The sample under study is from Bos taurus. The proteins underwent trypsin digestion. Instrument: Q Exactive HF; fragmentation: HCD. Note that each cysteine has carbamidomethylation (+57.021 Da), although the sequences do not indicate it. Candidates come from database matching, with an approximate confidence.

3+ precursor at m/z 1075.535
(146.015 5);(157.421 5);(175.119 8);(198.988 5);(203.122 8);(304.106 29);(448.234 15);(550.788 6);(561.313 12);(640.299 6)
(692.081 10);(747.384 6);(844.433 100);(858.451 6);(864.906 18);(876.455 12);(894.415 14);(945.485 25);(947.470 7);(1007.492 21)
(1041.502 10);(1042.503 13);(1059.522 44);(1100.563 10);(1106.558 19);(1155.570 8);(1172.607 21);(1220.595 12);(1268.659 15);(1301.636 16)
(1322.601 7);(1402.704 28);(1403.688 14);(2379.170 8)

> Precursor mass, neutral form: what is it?
A neutral mass of 3223.583 Da follows from (m/z − 1.00728) × 3.

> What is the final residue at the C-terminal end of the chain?
R = arginine.

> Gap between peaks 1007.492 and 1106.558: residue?
With a residue mass of 99.068, valine (V) matches the gap of 99.066.

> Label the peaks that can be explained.
ion	m/z
y1	175.119
a2	203.122
y3	448.234
y4	561.313
y6	747.384
y7	844.433
b8	894.415
y8	945.485
b9	1007.492
y9-H2O	1041.502
y9-NH3	1042.503
y9	1059.522
y20-H2O^2	1100.563
b10	1106.558
y10-NH3	1155.570
y10	1172.607
b11	1220.595
y11	1301.636
y12	1402.704

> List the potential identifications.
VMPHTEAQIVNTETGTLTELNTPGELCIR 99%